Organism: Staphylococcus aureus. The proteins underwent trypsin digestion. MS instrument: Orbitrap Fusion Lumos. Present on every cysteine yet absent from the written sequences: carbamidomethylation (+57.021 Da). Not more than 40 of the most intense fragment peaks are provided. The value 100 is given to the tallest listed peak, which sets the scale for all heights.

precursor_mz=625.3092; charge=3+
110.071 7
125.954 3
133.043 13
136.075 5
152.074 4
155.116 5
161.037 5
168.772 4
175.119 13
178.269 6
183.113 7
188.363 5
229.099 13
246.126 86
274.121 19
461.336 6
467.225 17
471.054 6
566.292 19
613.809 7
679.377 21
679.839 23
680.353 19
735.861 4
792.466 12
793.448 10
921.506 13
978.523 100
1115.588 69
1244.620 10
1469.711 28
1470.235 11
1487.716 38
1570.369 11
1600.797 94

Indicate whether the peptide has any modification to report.
No modifications to list.

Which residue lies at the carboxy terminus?
R (arginine).

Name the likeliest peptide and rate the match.
CLLENEHGEILVYER [99%]

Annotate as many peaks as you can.
978.523 y8, 1600.797 y13, 246.126 a2, 1115.588 y9, 1487.716 y12, 1469.711 y12-H2O, 679.839 y11 2+, 679.377 y5, 566.292 y4, 274.121 b2, 467.225 y3, 175.119 y1, 133.043 a1, 921.506 y7, 792.466 y6, 1244.620 y10, 110.071 imm H, 613.809 y10-H2O 2+, 136.075 imm Y

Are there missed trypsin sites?
None present.

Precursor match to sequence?
Since the calculated m/z is 625.3086, the error works out to +0.9 ppm.

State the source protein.
NUDIX domain-containing protein (D7S40_11065, A0A641A4X0), residues 66 to 80; the same sequence is also encoded elsewhere (other genes: 6).

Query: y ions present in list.
y1, y3, y4, y5, y6, y7, y8, y9, y10, y11, y12 and y13.